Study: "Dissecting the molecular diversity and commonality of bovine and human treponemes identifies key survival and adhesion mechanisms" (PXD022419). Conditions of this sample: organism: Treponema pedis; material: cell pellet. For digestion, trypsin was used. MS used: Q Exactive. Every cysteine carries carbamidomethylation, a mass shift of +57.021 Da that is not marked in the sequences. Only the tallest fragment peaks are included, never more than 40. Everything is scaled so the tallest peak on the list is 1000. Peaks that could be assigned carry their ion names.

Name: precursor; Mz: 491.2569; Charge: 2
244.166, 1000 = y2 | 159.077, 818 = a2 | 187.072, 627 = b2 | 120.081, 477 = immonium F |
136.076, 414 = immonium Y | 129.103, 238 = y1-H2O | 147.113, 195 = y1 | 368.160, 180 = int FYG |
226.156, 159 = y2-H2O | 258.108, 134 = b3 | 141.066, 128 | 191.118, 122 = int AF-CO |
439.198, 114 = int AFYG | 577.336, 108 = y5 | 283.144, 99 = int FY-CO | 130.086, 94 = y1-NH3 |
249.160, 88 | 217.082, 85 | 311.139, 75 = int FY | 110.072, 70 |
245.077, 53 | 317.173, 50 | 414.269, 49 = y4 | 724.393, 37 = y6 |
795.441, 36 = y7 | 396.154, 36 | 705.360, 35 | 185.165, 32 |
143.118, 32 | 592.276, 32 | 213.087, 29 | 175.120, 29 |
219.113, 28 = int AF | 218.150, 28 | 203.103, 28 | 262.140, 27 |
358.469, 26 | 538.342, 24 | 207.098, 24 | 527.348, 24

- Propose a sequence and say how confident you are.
  DAAFYGIPK
Est. probability: 0.99
Lower-ranked matches: nothing close

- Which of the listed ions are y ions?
  y1, y2, y4, y5, y6 and y7.

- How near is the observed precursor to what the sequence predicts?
  The theoretical value, m/z 491.2556, yields a relative error of +2.6 ppm.